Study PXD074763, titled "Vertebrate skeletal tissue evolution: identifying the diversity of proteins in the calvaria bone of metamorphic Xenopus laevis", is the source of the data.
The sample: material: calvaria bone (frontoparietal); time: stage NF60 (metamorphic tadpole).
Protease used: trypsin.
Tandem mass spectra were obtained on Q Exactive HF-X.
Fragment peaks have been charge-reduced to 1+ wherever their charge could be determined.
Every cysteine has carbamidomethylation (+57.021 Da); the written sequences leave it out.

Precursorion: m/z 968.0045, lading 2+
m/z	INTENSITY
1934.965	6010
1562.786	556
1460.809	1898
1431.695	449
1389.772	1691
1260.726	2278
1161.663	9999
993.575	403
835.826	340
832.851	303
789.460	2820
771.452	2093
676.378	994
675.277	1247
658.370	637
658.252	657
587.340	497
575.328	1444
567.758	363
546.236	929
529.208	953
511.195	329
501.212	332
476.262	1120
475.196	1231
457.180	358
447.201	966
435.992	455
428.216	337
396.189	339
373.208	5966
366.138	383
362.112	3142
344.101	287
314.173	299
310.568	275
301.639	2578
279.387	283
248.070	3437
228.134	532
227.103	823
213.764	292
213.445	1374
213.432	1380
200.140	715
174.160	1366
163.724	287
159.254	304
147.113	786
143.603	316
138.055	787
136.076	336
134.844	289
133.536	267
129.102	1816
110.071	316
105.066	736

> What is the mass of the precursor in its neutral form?
It is 1933.994 Da, since (m/z − 1.00728) × 2 gives that value.

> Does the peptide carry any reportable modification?
No, none to report.

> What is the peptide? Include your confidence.
1. SCNLAEVPAHAVVTLPEK: very strong, 99%

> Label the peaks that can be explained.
{"147.113": "y1", "373.208": "y3", "587.340": "y5", "993.575": "y9", "1161.663": "y11", "1260.726": "y12", "1389.772": "y13", "1460.809": "y14", "248.070": "b2", "362.112": "b3", "475.196": "b4", "546.236": "b5", "675.277": "b6", "1562.786": "b15", "129.102": "y1-H2O", "344.101": "b3-H2O", "529.208": "b5-NH3", "658.252": "b6-NH3", "1431.695": "b14-H2O", "447.201": "a4", "200.140": "internal NL-CO", "227.103": "internal PE", "228.134": "internal NL", "314.173": "internal LAE", "428.216": "internal NLAE", "476.262": "internal PAHAV", "575.328": "internal PAHAVV", "110.071": "immonium H"}

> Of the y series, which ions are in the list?
y1, y3, y5, y9, y11, y12, y13 and y14.

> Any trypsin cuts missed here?
No site was missed.

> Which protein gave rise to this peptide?
Serotransferrin-B (tf-b, Q6PGT3), residues 596 to 613; the same sequence is also encoded elsewhere (other genes: 1).

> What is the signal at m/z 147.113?
That's y1 at m/z 147.113, in other words the last residue (K), charge 1+.